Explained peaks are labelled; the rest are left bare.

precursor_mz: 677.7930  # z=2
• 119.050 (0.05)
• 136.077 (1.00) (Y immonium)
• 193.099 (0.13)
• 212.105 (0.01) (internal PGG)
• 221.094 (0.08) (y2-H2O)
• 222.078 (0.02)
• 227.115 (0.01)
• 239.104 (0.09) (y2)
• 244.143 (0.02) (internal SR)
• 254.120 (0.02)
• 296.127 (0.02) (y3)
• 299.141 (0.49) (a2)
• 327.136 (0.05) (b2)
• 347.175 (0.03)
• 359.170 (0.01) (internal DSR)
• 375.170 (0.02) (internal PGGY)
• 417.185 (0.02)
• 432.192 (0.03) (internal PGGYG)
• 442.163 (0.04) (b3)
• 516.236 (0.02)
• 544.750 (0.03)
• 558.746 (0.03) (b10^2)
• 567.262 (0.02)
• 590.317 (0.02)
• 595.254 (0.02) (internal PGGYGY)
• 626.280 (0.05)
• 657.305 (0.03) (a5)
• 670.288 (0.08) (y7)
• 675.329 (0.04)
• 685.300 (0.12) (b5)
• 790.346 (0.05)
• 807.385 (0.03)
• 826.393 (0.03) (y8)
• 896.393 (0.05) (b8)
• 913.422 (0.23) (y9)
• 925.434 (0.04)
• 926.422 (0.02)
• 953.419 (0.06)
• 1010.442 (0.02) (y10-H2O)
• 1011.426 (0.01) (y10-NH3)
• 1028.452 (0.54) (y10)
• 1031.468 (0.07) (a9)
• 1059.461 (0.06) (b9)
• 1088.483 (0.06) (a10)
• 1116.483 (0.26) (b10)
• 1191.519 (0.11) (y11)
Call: YYDSRPGGYGYG (confident, 99%)
Theoretical neutral mass: 1353.5626 Da; Share of listed intensity explained: 85%; Source protein: RNA-binding protein 3 (RBM3, P98179); Position in protein: 117-128; Species: Homo sapiens; Precursor neutral mass: 1353.571 Da

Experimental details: Species: Homo sapiens. Fragmented using HCD.